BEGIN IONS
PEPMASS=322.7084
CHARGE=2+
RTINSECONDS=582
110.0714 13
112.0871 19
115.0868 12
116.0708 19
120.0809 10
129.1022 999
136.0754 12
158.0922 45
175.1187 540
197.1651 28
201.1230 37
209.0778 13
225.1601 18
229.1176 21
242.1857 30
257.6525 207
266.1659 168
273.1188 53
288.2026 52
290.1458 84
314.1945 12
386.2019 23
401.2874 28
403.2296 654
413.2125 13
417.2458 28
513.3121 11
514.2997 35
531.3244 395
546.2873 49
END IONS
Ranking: {"LKGAGAK": 0.50}
Fragment ions: y5 at 403.2296 | y6 at 531.3244 | y6(2+) at 266.1659 | b2 at 242.1857 | y1-H2O at 129.1022 | y2-NH3 at 201.1230 | y5-NH3 at 386.2019 | y6-NH3 at 514.2997 | y6-NH3(2+) at 257.6525 | b2-NH3 at 225.1601 | parent-NH3(2+) at 314.1945

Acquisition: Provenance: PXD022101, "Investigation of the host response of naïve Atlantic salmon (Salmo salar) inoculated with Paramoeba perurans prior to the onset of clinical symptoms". Origin (species): Salmo salar. Recorded for this sample: material: blood serum. Enzymatic digestion was performed using trypsin. The fragmentation method was HCD, and the measurements were made on Q Exactive.